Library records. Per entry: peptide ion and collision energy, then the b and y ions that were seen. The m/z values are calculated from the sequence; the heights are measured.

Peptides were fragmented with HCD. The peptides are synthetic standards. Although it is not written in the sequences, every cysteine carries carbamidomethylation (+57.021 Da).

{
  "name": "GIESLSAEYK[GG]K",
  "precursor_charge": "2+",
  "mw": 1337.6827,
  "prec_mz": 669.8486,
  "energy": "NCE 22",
  "mz": [147.11, 171.11, 300.16, 387.19, 389.25, 500.27, 520.27, 552.31, 584.80, 587.30, 641.34, 658.34, 681.36, 752.39, 839.43, 950.45, 952.51, 1039.54, 1168.58, 1192.58],
  "rel": [12, 17, 12, 12, 9, 11, 6, 12, 38, 8, 10, 3, 19, 31, 100, 3, 22, 37, 22, 15],
  "assignment": ["y1", "b2", "b3", "b4", "y2", "b5", "y8^2", "y3", "y9^2", "b6", "y10^2", "b7", "y4", "y5", "y6", "b9", "y7", "y8", "y9", "b10"]
}

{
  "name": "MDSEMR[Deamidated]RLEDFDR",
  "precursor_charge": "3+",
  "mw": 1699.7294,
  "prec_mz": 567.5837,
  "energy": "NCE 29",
  "mz": [175.12, 247.07, 334.11, 437.21, 475.74, 552.24, 554.28, 619.80, 681.28, 684.32, 727.84, 785.35, 794.37],
  "rel": [13, 26, 4, 16, 12, 7, 11, 28, 2, 16, 100, 100, 2],
  "assignment": ["y1", "b2", "b3", "y3", "y7^2", "y4", "y8^2", "y9^2", "y5", "y10^2", "y11^2", "y12^2", "y6"]
}

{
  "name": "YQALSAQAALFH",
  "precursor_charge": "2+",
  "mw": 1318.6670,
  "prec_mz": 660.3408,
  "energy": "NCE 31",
  "mz": [156.08, 292.13, 303.15, 363.17, 416.23, 476.25, 487.27, 558.30, 563.28, 634.32, 686.36, 757.40, 844.43, 957.52, 1028.55],
  "rel": [26, 100, 25, 68, 15, 4, 14, 14, 1, 2, 7, 15, 41, 24, 52],
  "assignment": ["y1", "b2", "y2", "b3", "y3", "b4", "y4", "y5", "b5", "b6", "y6", "y7", "y8", "y9", "y10"]
}

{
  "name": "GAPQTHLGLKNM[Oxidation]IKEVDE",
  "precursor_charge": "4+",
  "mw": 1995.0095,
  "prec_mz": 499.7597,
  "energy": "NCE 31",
  "mz": [129.07, 148.06, 226.12, 263.09, 362.16, 491.20, 548.29, 559.31, 561.28, 590.97, 616.99, 619.29, 623.32, 646.33, 702.87, 705.37, 732.38, 821.93, 879.41, 885.96, 993.46],
  "rel": [29, 41, 21, 27, 2, 1, 6, 4, 4, 6, 1, 9, 100, 13, 6, 2, 5, 11, 2, 3, 3],
  "assignment": ["b2", "y1", "b3", "y2", "y3", "y4", "y14^3", "b11^2", "y9^2", "y15^3", "b17^3", "y5", "y16^3", "y11^2", "y12^2", "b7", "y6", "y14^2", "y7", "y15^2", "y8"]
}

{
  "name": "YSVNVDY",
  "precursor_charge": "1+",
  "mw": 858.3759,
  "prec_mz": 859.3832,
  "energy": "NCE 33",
  "mz": [182.08, 251.10, 297.11, 350.17, 396.18, 464.21, 510.22, 563.28, 678.31],
  "rel": [9, 100, 28, 25, 5, 87, 3, 46, 4],
  "assignment": ["y1", "b2", "y2", "b3", "y3", "b4", "y4", "b5", "b6"]
}

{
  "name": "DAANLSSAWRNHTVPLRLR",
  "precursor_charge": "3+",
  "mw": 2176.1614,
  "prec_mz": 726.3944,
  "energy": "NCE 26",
  "mz": [175.12, 187.07, 258.11, 288.20, 327.72, 372.15, 427.78, 485.24, 496.31, 654.44, 662.31, 712.84, 724.42, 753.51, 759.94, 762.37, 803.46, 846.97, 854.56, 903.52, 960.54, 996.06, 1002.03],
  "rel": [33, 43, 23, 8, 15, 30, 8, 25, 15, 65, 18, 35, 15, 23, 10, 38, 30, 100, 10, 33, 33, 15, 15],
  "assignment": ["y1", "b2", "b3", "y2", "y5^2", "b4", "y7^2", "b5", "y8^2", "y5", "b12^2", "b13^2", "y11^2", "y6", "y12^2", "b14^2", "y13^2", "y14^2", "y7", "y15^2", "y16^2", "y17^2", "b18^2"]
}

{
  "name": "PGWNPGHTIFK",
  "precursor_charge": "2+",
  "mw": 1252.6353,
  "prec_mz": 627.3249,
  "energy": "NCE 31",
  "mz": [147.11, 155.08, 294.18, 341.16, 373.67, 400.23, 407.27, 424.20, 455.20, 457.25, 480.74, 508.31, 550.29, 554.27, 578.80, 645.37, 702.39, 746.34, 799.45, 847.38, 913.49, 960.47, 1099.57, 1107.54, 1156.59],
  "rel": [23, 17, 32, 23, 4, 6, 5, 12, 37, 4, 4, 10, 4, 4, 10, 6, 10, 7, 100, 7, 30, 11, 7, 6, 17],
  "assignment": ["y1", "b2", "y2", "b3", "b7^2", "y7^2", "y3", "b8^2", "b4", "y8^2", "b9^2", "y4", "y9^2", "b10^2", "y10^2", "y5", "y6", "b7", "y7", "b8", "y8", "b9", "y9", "b10", "y10"]
}

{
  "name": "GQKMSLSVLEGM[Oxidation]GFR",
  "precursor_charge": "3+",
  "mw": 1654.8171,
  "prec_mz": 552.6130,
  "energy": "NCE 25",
  "mz": [175.12, 186.09, 292.14, 322.19, 356.66, 366.69, 379.21, 413.20, 416.22, 462.73, 472.77, 526.24, 532.25, 537.29, 583.27, 645.34, 712.31, 732.37, 735.88, 825.39, 831.44, 924.46, 944.52],
  "rel": [5, 4, 5, 2, 2, 2, 12, 35, 9, 2, 8, 10, 2, 3, 91, 12, 100, 26, 4, 48, 56, 6, 12],
  "assignment": ["y1", "b2", "y5^2", "y2", "y6^2", "b7^2", "y3", "y7^2", "b8^2", "y8^2", "b9^2", "y4", "b5", "b10^2", "y5", "b6", "y6", "b7", "y13^2", "y7", "b8", "y8", "b9"]
}

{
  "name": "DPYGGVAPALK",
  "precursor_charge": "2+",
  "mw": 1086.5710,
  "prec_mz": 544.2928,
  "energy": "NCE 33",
  "mz": [147.11, 213.09, 260.20, 331.23, 376.15, 428.29, 433.17, 438.25, 486.78, 490.19, 499.32, 589.26, 598.39, 655.41, 660.30, 712.44, 828.39, 875.50],
  "rel": [13, 58, 12, 3, 16, 80, 10, 3, 23, 6, 28, 5, 7, 27, 6, 100, 2, 36],
  "assignment": ["y1", "b2", "y2", "y3", "b3", "y4", "b4", "y9^2", "y10^2", "b5", "y5", "b6", "y6", "y7", "b7", "y8", "b9", "y9"]
}

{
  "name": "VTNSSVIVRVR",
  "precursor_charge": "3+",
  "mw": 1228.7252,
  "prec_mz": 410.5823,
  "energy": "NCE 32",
  "mz": [175.12, 201.12, 274.19, 321.72, 371.26, 414.77, 430.29, 458.29, 515.31, 529.36, 565.84, 642.44, 741.51, 828.54, 915.57],
  "rel": [16, 10, 4, 3, 6, 10, 2, 28, 88, 5, 100, 8, 3, 5, 3],
  "assignment": ["y1", "b2", "y2", "y5^2", "y6^2", "y7^2", "y3", "y8^2", "y9^2", "y4", "y10^2", "y5", "y6", "y7", "y8"]
}